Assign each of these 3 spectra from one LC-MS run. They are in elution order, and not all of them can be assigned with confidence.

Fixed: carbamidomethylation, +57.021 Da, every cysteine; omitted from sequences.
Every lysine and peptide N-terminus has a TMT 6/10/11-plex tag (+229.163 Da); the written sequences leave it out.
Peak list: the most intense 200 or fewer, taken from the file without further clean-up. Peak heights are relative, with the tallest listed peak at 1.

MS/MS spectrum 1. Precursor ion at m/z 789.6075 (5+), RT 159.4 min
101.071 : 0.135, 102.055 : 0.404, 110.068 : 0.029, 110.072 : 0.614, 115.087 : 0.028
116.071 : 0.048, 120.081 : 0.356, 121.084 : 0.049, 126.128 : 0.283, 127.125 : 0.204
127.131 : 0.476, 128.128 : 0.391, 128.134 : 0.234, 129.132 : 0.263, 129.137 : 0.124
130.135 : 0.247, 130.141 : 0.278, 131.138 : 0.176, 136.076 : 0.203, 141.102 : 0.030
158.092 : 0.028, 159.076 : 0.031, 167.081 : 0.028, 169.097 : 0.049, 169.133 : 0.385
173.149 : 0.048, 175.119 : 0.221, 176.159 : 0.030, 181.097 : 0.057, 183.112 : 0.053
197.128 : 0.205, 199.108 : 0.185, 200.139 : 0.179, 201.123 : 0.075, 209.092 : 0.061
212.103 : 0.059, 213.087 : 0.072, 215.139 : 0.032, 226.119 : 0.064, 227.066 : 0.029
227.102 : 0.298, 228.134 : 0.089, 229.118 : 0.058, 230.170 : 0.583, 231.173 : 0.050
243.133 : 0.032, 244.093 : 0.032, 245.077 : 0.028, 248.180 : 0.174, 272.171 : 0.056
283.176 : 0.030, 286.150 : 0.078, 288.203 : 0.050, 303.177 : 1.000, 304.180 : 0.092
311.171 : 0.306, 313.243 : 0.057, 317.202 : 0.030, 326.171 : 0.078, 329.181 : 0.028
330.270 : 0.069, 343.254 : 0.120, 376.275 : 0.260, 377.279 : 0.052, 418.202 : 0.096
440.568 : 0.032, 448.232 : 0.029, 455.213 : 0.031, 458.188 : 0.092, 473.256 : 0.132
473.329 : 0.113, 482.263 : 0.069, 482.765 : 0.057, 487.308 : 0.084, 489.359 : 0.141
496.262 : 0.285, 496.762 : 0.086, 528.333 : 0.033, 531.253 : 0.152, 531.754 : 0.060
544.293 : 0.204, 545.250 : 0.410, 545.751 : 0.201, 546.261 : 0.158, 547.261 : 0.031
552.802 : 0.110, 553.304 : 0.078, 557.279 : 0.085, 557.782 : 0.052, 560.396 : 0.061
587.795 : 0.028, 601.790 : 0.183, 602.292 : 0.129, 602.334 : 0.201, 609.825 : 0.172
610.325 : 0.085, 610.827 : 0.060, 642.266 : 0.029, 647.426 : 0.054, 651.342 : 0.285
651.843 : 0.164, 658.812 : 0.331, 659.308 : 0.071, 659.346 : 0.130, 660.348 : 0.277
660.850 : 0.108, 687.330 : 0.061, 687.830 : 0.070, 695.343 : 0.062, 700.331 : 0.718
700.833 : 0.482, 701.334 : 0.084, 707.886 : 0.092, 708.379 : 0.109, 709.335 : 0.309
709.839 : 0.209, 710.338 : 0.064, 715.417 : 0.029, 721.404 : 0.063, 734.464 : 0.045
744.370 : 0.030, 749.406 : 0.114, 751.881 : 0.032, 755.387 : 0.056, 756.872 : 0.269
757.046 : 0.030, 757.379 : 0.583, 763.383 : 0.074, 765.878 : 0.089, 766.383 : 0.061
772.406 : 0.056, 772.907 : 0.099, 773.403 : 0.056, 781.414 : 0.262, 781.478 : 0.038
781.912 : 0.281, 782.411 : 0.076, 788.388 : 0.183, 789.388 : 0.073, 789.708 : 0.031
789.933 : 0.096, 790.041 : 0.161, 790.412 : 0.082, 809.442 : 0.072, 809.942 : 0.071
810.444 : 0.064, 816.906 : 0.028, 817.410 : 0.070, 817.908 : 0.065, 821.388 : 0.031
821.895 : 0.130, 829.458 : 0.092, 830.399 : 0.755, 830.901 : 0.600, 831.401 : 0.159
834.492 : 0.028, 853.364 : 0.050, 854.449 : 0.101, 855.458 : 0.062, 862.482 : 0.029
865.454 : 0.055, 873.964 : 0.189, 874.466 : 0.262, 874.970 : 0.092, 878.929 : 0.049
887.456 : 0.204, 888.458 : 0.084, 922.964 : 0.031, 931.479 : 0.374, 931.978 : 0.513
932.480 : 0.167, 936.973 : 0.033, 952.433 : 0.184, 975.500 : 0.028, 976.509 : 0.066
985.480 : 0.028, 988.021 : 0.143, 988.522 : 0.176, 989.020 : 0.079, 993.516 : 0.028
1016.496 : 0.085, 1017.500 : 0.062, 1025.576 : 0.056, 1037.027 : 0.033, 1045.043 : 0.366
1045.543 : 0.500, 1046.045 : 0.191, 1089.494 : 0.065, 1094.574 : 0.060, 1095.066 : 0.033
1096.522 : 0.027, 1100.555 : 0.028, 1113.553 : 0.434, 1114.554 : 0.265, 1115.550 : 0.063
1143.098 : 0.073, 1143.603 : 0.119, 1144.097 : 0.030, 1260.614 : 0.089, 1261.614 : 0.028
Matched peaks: y1 +R (175.119) | y2 +Q (303.177) | y3 +D (418.202) | y4 +Q (546.261) | y5 +L (659.346) | y7 +VE (887.456) | y8 +E (1016.496) | y9 +P (1113.553) | y9++ (557.279) | y10 +F (1260.614) | y11++ +K (809.442) | y12++ +E (873.964) | y13++ +D (931.479) | y14++ +I (988.021) | y15++ +N (1045.043) | y16++ +V (1094.574) | y17++ +P (1143.098) | b1 +S (317.202) | b4 +SS[Phospho]A (642.266) | b6 +PN (853.364) | b7 +V (952.433) | b8 +H (1089.494) | b8++ (545.250) | b9++ +I (601.790) | b10++ +N (658.812) | b11++ +T (709.335) | b12++ +I (765.878) | b13++ +E (830.399) | b14++ +P (878.929) | b16++ +VN (985.480) | y1-NH3 (158.092) | y2-NH3 (286.150) | y9-NH3 (1096.522) | y12-NH3++ (865.454) | y13-NH3++ (922.964) | b3-H3PO4 (473.256) | b4-H3PO4 (544.293) | b6-H3PO4 (755.387) | b7-H3PO4 (854.449) | b8-H3PO4++ (496.262) | b9-H3PO4++ (552.802) | b10-H3PO4++ (609.825) | b11-H3PO4++ (660.348) | b11-H2O++ (700.331) | b12-H2O++ (756.872) | b13-H3PO4++ (781.414) | b13-H2O++ (821.388) | AP-CO internal (141.102) | AP internal (169.097) | PV-CO internal (169.133) | PV internal (197.128) | EP-CO internal (199.108) | IN-CO internal (200.139) | ID-CO internal (201.123) | EP-H2O internal (209.092) | PN internal (212.103) | TI internal (215.139) | DE-H2O internal (227.066) | EP internal (227.102) | IN internal (228.134) | ID internal (229.118) | IE internal (243.133) | QD internal (244.093) | DE internal (245.077) | PNV internal (311.171) | EPV internal (326.171) | INT internal (329.181) | PNVH internal (448.232) | PEVE internal (455.213) | EK internal (487.308) | DEK internal (602.334) | IDEK internal (715.417) | DEKF internal (749.406) | Imm-Q (101.071) | Imm-E (102.055) | Imm-H (110.072) | Imm-F (120.081) | tag ion (230.170) | reporter (126.128) | reporter (127.125) | reporter (127.131) | reporter (128.128) | reporter (128.134) | reporter (129.132) | reporter (129.137) | reporter (130.135) | reporter (130.141) | reporter (131.138) | Imm-F isotope (121.084) | tag ion isotope (231.173) | y2 isotope (304.180) | b8-H3PO4++ isotope (496.762) | b8++ isotope (545.751) | y4 isotope (547.261) | b9-H3PO4++ isotope (553.304) | y9++ isotope (557.782) | b9++ isotope (602.292) | b10-H3PO4++ isotope (610.325) | b10-H3PO4++ 2nd isotope (610.827) | b10++ isotope (659.308) | b11-H3PO4++ isotope (660.850) | b11-H2O++ isotope (700.833) | b11-H2O++ 2nd isotope (701.334) | b11++ isotope (709.839) | b11++ 2nd isotope (710.338) | b12++ isotope (766.383) | b13-H3PO4++ isotope (781.912) | b13-H3PO4++ 2nd isotope (782.411) | y11++ isotope (809.942) | y11++ 2nd isotope (810.444) | b13++ isotope (830.901) | b13++ 2nd isotope (831.401) | b7-H3PO4 isotope (855.458) | y12++ isotope (874.466) | y12++ 2nd isotope (874.970) | y7 isotope (888.458) | y13++ isotope (931.978) | y13++ 2nd isotope (932.480) | y14++ isotope (988.522) | y14++ 2nd isotope (989.020) | y8 isotope (1017.500) | y15++ isotope (1045.543) | y15++ 2nd isotope (1046.045) | y9 isotope (1114.554) | y9 2nd isotope (1115.550) | y17++ isotope (1143.603) | y17++ 2nd isotope (1144.097) | y10 isotope (1261.614)
Top candidate: SSS[Phospho]APNVHINTIEPVNIDEKFPEVELQDQR (possible); alternatively S[Phospho]SSAPNVHINTIEPVNIDEKFPEVELQDQR (unlikely); alternatively SS[Phospho]SAPNVHINTIEPVNIDEKFPEVELQDQR (unlikely)
Same sequence; the site is what is uncertain.
Taxon: Mus musculus

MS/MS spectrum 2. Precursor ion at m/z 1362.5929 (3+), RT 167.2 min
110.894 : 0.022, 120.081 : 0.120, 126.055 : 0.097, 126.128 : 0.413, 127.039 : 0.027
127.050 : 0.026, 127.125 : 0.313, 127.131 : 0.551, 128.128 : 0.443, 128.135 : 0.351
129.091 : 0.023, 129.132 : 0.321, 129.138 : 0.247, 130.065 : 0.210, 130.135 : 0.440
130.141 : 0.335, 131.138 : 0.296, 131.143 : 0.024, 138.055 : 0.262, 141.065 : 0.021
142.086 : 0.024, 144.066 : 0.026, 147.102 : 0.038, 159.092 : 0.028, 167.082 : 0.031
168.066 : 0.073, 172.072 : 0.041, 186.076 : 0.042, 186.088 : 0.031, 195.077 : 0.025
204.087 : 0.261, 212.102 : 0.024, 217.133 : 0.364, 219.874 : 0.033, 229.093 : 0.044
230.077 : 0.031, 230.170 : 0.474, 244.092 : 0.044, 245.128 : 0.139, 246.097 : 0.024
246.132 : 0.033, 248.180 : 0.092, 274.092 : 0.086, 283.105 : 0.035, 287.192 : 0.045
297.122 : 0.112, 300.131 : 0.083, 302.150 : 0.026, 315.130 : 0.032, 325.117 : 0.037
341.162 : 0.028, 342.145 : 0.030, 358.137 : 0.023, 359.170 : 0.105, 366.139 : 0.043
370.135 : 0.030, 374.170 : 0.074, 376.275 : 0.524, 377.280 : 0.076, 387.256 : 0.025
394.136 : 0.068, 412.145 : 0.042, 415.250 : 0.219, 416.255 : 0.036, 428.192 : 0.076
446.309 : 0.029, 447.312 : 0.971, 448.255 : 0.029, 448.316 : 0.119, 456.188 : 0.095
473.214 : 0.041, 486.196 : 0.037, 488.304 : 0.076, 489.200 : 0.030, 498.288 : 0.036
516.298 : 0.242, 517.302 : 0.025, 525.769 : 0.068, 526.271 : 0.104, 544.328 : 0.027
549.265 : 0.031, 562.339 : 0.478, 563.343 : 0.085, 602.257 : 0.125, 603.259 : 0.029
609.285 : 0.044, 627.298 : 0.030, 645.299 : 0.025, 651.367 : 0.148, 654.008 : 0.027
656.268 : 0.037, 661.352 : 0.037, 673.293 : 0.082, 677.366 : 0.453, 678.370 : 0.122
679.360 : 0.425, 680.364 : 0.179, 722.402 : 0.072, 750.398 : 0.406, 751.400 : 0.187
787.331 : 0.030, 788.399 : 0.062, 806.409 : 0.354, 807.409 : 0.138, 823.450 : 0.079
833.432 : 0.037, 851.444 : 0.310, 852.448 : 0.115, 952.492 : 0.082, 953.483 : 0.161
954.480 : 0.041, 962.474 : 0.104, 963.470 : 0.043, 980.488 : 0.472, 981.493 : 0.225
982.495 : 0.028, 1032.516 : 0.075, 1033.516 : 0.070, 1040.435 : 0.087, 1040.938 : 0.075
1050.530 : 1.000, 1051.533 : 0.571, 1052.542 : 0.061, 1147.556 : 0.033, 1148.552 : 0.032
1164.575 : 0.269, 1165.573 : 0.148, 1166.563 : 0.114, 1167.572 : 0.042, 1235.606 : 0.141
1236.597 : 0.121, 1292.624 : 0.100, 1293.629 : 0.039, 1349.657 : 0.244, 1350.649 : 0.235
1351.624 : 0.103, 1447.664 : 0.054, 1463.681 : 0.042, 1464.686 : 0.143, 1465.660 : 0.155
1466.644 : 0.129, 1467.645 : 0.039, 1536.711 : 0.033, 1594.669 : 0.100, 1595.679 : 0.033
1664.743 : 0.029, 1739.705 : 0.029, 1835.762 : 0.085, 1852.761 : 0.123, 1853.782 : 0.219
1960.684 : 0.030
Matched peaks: y1 +K (376.275) | y2 +A (447.312) | y3 +D (562.339) | y4 +D (677.366) | y5 +E (806.409) | y6 +F (953.483) | y7 +P (1050.530) | y7++ (525.769) | y8 +N (1164.575) | y9 +A (1235.606) | y10 +G (1292.624) | y11 +G (1349.657) | b1 +G (287.192) | b2 +Q (415.250) | b3 +T (516.298) | b4 +Y (679.360) | b5 +A (750.398) | b6 +T (851.444) | b7 +E (980.488) | y3-H2O (544.328) | y5-H2O (788.399) | y7-H2O (1032.516) | y8-NH3 (1147.556) | b3-H2O (498.288) | b4-H2O (661.352) | b6-H2O (833.432) | b7-H2O (962.474) | a2 (387.256) | a3 (488.304) | a4 (651.367) | a5 (722.402) | a6 (823.450) | a7 (952.492) | GN internal (172.072) | AN internal (186.088) | NP internal (212.102) | PF-CO internal (217.133) | GGN internal (229.093) | NE internal (244.092) | PF internal (245.128) | ANGG internal (300.131) | PFG internal (302.150) | NEA internal (315.130) | GGNE internal (358.137) | NPF internal (359.170) | PFE internal (374.170) | PFGGN internal (473.214) | PFED internal (489.200) | PFGGNE internal (602.257) | Imm-F (120.081) | Imm-W (159.092) | tag ion (230.170) | reporter (126.128) | reporter (127.125) | reporter (127.131) | reporter (128.128) | reporter (128.135) | reporter (129.132) | reporter (129.138) | reporter (130.135) | reporter (130.141) | reporter (131.138) | reporter (131.143) | PF internal isotope (246.132) | y1 isotope (377.280) | b2 isotope (416.255) | y2 isotope (448.316) | b3 isotope (517.302) | y3 isotope (563.343) | PFGGNE internal isotope (603.259) | y4 isotope (678.370) | b4 isotope (680.364) | b5 isotope (751.400) | y5 isotope (807.409) | b6 isotope (852.448) | y6 isotope (954.480) | b7-H2O isotope (963.470) | b7 isotope (981.493) | b7 2nd isotope (982.495) | y7-H2O isotope (1033.516) | y7 isotope (1051.533) | y7 2nd isotope (1052.542) | y8-NH3 isotope (1148.552) | y8 isotope (1165.573) | y10 isotope (1293.629) | y11 isotope (1350.649)
Top candidate: GQTYATEWS[Phospho]DDESGNPFGGNEANGGANPFEDDAK (probable)
Elemental formula: C165[13C]8H248N43[15N]2O68P
Intensity explained: 79%
Bonds covered: 18 of 33
Taxon: Mus musculus
Residues the ladder does not order: W8-N23

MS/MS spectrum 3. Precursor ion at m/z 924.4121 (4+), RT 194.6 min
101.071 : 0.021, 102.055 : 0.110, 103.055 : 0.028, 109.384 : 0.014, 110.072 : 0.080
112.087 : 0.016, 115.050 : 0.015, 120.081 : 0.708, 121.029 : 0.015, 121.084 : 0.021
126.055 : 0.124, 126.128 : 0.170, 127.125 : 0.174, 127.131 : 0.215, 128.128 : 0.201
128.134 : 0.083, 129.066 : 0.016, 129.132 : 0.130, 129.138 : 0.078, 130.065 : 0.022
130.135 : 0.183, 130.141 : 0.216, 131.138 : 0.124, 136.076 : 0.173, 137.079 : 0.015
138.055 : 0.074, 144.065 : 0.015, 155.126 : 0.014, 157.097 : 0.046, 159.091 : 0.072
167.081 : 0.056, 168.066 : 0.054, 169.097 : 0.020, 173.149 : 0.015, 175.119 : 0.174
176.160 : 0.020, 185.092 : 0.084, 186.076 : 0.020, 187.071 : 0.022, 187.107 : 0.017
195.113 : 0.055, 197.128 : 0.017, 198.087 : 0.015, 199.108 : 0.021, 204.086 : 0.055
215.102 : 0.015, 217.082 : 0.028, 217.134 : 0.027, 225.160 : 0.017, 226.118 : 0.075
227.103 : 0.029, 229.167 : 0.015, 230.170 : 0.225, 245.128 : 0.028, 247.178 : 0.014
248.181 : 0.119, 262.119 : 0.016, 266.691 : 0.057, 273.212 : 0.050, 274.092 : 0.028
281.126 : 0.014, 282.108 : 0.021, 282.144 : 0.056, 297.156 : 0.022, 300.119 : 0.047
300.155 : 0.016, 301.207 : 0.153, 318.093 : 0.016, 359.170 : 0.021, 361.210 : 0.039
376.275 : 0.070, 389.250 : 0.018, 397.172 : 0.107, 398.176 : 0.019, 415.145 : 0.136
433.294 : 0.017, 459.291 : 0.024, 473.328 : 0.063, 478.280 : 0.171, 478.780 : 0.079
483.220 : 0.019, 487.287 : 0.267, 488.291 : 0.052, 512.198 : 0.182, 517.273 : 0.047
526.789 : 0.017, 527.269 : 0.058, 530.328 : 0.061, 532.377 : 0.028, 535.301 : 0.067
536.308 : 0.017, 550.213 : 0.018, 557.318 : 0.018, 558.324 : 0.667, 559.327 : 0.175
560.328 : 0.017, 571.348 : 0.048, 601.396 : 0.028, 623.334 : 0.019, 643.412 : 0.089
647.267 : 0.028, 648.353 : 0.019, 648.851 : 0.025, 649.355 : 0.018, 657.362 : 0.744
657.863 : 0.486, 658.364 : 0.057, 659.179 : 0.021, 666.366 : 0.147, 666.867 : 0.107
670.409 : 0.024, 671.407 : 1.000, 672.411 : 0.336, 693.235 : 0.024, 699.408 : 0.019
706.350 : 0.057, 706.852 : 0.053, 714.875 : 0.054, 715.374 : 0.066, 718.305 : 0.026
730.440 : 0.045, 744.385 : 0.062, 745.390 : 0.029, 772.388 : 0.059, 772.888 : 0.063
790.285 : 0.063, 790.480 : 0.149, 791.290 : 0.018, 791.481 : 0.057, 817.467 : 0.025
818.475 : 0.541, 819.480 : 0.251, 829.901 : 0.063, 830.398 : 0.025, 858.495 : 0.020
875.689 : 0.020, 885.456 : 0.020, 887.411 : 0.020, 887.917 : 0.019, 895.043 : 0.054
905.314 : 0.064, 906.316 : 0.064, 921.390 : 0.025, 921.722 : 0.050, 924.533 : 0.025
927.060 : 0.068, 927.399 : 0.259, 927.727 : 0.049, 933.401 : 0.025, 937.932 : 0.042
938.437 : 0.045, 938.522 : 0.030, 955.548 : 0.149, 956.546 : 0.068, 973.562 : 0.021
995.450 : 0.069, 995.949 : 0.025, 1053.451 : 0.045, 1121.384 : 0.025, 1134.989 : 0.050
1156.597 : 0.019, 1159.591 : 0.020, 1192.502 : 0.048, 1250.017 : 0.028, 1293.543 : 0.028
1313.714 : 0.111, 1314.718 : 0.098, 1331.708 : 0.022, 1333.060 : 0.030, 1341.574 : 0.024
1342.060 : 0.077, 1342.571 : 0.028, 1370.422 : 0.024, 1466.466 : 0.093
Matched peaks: y1 +R (175.119) | y2 +K (532.377) | y2++ (266.691) | y6++ (527.269) | y9++ +PFN (706.350) | b1 +A (301.207) | b2 +W (487.287) | b3 +A (558.324) | b4 +L (671.407) | b5 +F (818.475) | y3-H3PO4 (601.396) | y4-H3PO4 (730.440) | y5-H3PO4 (858.495) | y6-H3PO4 (955.548) | y6-H3PO4++ (478.280) | y7-H3PO4++ (535.301) | y9-H3PO4 (1313.714) | y9-H3PO4++ (657.362) | y10-H3PO4++ (714.875) | y11-H3PO4++ (772.388) | y12-H3PO4++ (829.901) | y13-H3PO4++ (887.411) | y13-H2O++ (927.399) | y14-H3PO4++ (937.932) | y15-H3PO4++ (995.450) | y21-H3PO4++ (1341.574) | a1 (273.212) | a2 (459.291) | a3 (530.328) | a4 (643.412) | a5 (790.480) | PS-CO internal (157.097) | PS-H2O internal (167.081) | PS internal (185.092) | PP internal (195.113) | DT internal (217.082) | FP-CO internal (217.134) | PQ internal (226.118) | FP internal (245.128) | FN internal (262.119) | PSD-H2O internal (282.108) | PPS internal (282.144) | PSD internal (300.119) | SDD internal (318.093) | PFN internal (359.170) | PPSD internal (397.172) | PSDD internal (415.145) | PPSDD internal (512.198) | PSDDYD internal (693.235) | Imm-Q (101.071) | Imm-E (102.055) | Imm-R-NH3 (112.087) | Imm-F (120.081) | Imm-Y (136.076) | Imm-W (159.091) | tag ion (230.170) | reporter (126.128) | reporter (127.125) | reporter (127.131) | reporter (128.128) | reporter (128.134) | reporter (129.132) | reporter (129.138) | reporter (130.135) | reporter (130.141) | reporter (131.138) | Imm-F isotope (121.084) | Imm-Y isotope (137.079) | PPSD internal isotope (398.176) | y6-H3PO4++ isotope (478.780) | b2 isotope (488.291) | b3 isotope (559.327) | b3 2nd isotope (560.328) | y9-H3PO4++ isotope (657.863) | y9-H3PO4++ 2nd isotope (658.364) | b4 isotope (672.411) | y9++ isotope (706.852) | y10-H3PO4++ isotope (715.374) | y11-H3PO4++ isotope (772.888) | a5 isotope (791.481) | b5 isotope (819.480) | y12-H3PO4++ isotope (830.398) | y13-H3PO4++ isotope (887.917) | y14-H3PO4++ isotope (938.437) | y6-H3PO4 isotope (956.546) | y15-H3PO4++ isotope (995.949) | y9-H3PO4 isotope (1314.718)
Top candidate: AWALFPPSDDYDDTDDDDPFNPQES[Phospho]KR (confident)
Elemental formula: C154[13C]8H231N36[15N]2O59P
Intensity explained: 79%
Bonds covered: 9 of 26
Taxon: Mus musculus
Residues the ladder does not order: P6-D18, P19-N21, P22-S25

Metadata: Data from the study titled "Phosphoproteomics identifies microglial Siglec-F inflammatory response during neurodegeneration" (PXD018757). Taxonomy: Mus musculus. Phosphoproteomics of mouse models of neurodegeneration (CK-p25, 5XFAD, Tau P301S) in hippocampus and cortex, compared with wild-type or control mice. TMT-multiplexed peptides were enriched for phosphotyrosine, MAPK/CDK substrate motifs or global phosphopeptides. Conditions of this sample: method: TMT labelled, phosphopeptide enrichment, LC-MS/MS. The peptides result from digestion with trypsin. Ions fragmented via HCD.